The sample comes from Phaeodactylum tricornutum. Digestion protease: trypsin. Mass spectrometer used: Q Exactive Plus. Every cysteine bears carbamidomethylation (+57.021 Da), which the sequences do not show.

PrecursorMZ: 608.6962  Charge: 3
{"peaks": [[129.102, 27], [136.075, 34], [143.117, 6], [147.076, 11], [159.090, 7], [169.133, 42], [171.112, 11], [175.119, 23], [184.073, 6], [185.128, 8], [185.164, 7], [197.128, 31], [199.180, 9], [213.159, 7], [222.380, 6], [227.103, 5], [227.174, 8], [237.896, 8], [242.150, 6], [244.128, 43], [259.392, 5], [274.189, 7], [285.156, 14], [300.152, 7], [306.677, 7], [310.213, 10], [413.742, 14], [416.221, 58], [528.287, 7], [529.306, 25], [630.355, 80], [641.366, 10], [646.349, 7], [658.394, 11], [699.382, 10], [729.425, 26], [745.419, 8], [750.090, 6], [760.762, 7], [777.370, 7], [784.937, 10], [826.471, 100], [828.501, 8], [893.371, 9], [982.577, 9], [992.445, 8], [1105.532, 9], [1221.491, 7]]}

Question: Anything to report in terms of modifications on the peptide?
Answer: No.

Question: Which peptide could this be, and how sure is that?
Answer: LGNLLFIAGVPVTLGPSR (prob. 0.99)

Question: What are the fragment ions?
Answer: y1 (175.119); y4 (416.221); y5 (529.306); y6 (630.355); y7 (729.425); y8 (826.471); y8(2+) (413.742); y10 (982.577); b2 (171.112); b3 (285.156); b6 (658.394); y6-H2O(2+) (306.677); b6-NH3 (641.366); a2 (143.117); int(VP-CO) (169.133); int(IA) (185.128); int(VP) (197.128); int(LL-CO) (199.180); int(LL) (227.174); int(IAG) (242.150)

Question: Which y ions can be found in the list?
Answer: y1, y4, y5, y6, y7, y8 and y10.